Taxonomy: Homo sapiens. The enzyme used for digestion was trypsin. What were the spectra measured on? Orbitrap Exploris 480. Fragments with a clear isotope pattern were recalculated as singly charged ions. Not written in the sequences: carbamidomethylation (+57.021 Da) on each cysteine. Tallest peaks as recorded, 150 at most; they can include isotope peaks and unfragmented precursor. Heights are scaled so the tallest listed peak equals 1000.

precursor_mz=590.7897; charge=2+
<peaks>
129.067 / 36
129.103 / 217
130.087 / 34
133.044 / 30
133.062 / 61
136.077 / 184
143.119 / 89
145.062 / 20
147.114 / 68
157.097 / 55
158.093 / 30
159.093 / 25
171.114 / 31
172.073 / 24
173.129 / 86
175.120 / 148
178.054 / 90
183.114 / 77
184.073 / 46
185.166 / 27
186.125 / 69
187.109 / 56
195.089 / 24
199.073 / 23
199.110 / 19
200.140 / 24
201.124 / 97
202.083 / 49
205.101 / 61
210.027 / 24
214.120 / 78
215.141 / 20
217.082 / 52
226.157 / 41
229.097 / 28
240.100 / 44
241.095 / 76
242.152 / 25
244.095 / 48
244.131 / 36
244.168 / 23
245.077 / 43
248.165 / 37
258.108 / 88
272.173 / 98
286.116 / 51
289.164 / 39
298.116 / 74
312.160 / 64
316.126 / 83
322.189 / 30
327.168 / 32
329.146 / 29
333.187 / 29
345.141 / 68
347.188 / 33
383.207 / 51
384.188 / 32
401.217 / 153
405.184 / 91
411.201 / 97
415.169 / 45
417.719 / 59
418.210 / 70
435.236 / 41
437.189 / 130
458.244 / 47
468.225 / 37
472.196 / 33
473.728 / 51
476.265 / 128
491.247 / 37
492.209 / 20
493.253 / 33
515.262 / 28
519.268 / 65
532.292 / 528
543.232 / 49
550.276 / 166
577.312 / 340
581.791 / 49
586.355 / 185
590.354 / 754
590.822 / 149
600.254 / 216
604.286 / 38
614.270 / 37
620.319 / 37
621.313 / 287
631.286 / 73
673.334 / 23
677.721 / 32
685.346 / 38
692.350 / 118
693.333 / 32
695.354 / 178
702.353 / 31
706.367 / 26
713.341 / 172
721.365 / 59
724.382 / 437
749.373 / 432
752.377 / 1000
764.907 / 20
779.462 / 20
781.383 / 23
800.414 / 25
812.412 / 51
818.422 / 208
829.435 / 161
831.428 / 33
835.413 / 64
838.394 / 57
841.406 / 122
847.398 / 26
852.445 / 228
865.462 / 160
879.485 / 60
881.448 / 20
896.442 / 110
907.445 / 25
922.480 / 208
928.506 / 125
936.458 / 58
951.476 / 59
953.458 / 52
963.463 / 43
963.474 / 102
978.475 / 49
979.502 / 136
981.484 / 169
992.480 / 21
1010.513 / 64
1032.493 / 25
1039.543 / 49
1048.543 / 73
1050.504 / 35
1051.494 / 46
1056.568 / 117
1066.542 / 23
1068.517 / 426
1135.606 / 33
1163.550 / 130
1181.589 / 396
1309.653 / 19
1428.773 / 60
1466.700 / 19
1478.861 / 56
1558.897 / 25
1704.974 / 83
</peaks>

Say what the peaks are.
{"752.377": "y6", "532.292": "y4", "922.480": "y8", "136.077": "immonium Y", "695.354": "y5", "865.462": "y7", "175.120": "y1", "979.502": "y9", "272.173": "y2", "411.201": "b6-H2O", "316.126": "b5", "241.095": "b4-H2O", "298.116": "b5-H2O", "631.286": "b8-H2O", "418.210": "y3-NH3", "581.791": "parent-H2O(2+)", "202.083": "b3", "184.073": "b3-H2O", "435.236": "y3", "468.225": "b7-H2O", "158.093": "y1-NH3", "515.262": "y4-NH3", "1066.542": "y10"}

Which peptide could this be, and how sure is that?
GGSGGIGYPYPR
Assignment confidence: 99%